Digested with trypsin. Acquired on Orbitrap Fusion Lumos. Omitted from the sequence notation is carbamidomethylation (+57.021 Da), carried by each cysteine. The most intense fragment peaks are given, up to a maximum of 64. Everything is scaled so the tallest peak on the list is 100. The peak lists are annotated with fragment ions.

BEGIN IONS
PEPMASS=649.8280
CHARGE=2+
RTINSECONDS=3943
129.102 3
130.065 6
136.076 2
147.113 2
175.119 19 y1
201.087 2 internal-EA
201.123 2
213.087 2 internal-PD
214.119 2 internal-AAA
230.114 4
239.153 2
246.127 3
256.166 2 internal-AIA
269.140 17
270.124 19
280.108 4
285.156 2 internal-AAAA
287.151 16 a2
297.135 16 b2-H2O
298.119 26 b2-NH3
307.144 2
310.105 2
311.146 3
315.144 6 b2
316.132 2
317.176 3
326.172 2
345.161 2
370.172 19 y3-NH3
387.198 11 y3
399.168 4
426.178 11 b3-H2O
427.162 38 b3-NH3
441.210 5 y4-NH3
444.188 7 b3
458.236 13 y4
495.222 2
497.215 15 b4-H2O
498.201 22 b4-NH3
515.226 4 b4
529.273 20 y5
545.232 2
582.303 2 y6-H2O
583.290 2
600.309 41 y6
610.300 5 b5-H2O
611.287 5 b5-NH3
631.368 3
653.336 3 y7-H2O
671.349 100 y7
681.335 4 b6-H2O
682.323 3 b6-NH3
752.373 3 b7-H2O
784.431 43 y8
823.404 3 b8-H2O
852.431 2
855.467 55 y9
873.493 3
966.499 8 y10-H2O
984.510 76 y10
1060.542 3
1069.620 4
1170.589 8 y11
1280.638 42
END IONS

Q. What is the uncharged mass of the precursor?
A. 1297.641 Da. Working: subtract the proton mass 1.00728 from the m/z, then multiply by 2.

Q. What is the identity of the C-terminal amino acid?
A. R, arginine.

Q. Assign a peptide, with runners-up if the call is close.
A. QWEAIAAAAPDR 0.99

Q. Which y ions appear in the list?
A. y1, y3, y4, y5, y6, y7, y8, y9, y10 and y11.

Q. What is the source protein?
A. Uncharacterized protein (g.21469, A0A1B6ETF8, Cuerna arida), residues 84 to 95 (shared; other genes: 1).

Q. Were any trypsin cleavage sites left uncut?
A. The peptide contains none.

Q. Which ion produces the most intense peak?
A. Identity of m/z 671.349: y7 - the last 7 residues (AAAAPDR), charge 1+.